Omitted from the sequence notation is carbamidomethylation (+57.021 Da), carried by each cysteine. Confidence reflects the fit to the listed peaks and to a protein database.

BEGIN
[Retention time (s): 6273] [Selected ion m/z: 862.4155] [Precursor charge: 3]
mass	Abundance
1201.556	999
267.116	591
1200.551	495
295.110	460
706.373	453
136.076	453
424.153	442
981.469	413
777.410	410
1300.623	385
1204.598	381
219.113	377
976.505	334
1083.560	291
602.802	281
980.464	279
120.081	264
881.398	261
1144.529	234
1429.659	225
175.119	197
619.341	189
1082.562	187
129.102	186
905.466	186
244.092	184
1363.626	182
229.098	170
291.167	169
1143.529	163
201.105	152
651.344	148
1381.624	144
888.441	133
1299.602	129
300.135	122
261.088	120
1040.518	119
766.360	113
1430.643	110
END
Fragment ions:
120.081  F immonium
129.102  y1-H2O
244.092  b2
291.167  y3
300.135  internal PMA
602.802  y13 2+
619.341  y7
706.373  y8
777.410  y9
888.441  y10-NH3
905.466  y10
976.505  y11
1040.518  y21 2+
1204.598  y13
1363.626  b12-H2O
Top hit: ENFDPLQHVEATPMAQASGASISGK
Posterior probability: 0.90
Runners-up: -
Modifications: none | Molecular formula: C110H173N31O39S | Calculated monoisotopic mass: 2584.2228 Da | Error: +0.7 ppm | Matched intensity: 32% | Protein: Inositol 1,4,5-triphosphate receptor associated 1 (Irag1, Q9WUX5) | Position in protein: 279-303 | Species: Mus musculus | Measured neutral mass: 2584.225 Da

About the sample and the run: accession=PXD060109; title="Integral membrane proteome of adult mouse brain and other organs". Sample origin: Mus musculus. The sample: genotype: wild type; material: bladder; extract: integral membrane fraction (carbonate-extracted); time: adult. Enzyme used for proteolysis: trypsin.